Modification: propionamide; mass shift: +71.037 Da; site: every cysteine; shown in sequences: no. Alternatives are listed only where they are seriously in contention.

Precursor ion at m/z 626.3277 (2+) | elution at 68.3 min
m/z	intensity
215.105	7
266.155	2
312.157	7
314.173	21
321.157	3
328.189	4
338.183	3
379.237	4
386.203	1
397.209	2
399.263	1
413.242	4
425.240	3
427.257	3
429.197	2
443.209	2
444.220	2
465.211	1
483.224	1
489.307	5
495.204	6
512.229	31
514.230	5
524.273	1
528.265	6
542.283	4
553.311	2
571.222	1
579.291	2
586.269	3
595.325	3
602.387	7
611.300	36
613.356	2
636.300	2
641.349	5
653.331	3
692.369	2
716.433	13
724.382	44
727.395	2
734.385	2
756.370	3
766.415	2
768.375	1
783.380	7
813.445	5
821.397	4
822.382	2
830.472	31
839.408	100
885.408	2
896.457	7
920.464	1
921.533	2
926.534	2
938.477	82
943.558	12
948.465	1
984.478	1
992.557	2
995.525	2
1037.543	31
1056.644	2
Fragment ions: b2 = 215.105; b3 = 314.173; y2-NH3 = 321.157; internal VDL = 328.189; y2 = 338.183; b4 = 413.242; internal VVDL = 427.257; y3-NH3 = 495.204; y3 = 512.229; b5 = 528.265; y4 = 611.300; a6 = 613.356; b6 = 641.349; y5 = 724.382; y6-H2O = 821.397; y6-NH3 = 822.382; y6 = 839.408; b8-H2O = 896.457; y7-H2O = 920.464; y7 = 938.477; y8 = 1037.543
Leading candidate: DVVVDLVCYR [confident, 99%]
PTMs: only the fixed ones
Formula: C55H90N14O17S
Theoretical neutral mass: 1250.6329 Da
Share of listed intensity explained: 71%
Measured neutral mass: 1250.641 Da
Stretches of unproven order: D1-V2, Y9-R10

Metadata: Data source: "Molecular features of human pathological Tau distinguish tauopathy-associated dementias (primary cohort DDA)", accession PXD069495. The sample material stems from Homo sapiens. Conditions of this sample: material: cerebral cortex; clinical group: chronic traumatic encephalopathy; extract: sarkosyl-insoluble fraction. Proteolysis was carried out with trypsin. Source instrument: timsTOF Pro.